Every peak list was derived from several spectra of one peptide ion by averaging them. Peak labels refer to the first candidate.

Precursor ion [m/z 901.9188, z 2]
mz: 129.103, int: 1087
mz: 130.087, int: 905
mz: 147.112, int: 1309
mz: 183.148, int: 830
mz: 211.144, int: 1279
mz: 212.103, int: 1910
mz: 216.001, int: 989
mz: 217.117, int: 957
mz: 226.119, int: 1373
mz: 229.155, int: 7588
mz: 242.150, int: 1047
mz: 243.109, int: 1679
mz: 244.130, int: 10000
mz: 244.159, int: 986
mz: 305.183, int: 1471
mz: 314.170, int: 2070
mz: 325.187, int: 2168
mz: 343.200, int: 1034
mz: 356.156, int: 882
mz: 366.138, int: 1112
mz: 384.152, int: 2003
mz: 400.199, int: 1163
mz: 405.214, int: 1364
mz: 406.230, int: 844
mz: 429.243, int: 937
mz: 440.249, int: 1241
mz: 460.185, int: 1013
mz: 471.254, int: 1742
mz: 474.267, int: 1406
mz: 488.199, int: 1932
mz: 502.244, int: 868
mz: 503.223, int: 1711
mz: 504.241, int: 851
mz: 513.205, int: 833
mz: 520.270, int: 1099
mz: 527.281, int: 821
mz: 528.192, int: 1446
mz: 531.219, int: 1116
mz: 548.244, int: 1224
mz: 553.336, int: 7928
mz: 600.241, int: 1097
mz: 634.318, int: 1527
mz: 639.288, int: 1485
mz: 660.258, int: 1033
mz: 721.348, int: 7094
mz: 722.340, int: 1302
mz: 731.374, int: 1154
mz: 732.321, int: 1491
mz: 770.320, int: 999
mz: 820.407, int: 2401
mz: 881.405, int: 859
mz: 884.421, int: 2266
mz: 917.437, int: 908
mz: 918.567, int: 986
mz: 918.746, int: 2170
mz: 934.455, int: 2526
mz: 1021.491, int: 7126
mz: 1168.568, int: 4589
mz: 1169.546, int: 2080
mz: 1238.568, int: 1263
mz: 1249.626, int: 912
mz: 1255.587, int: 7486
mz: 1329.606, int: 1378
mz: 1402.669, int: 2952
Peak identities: y1-H2O = 129.103, y1-NH3 = 130.087, y1 = 147.112, b3-H2O = 212.103, int. AGN = 243.109, y3 = 305.183, b5-NH3 = 384.152, y4 = 406.230, y5 = 520.270, b6-NH3 = 531.219, b6 = 548.244, y6 = 634.318, y7 = 721.348, y7 iso1 = 722.340, y8 = 820.407, y9-NH3 = 917.437, y9 = 934.455, y10 = 1021.491, y11 = 1168.568, b12 = 1169.546, y12-NH3 = 1238.568, y12 = 1255.587, y13 = 1402.669
Peptide call: ASAGNFSFSNVSNNTSAK
Chance of being right: 99%
Close rivals: nothing close
Matched intensity: 43%
Bonds covered: 12 of 17
Order not fixed by the main ion series: A1-N5, S16-A17

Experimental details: Species of origin: Escherichia coli. Spectra were acquired by HCD fragmentation.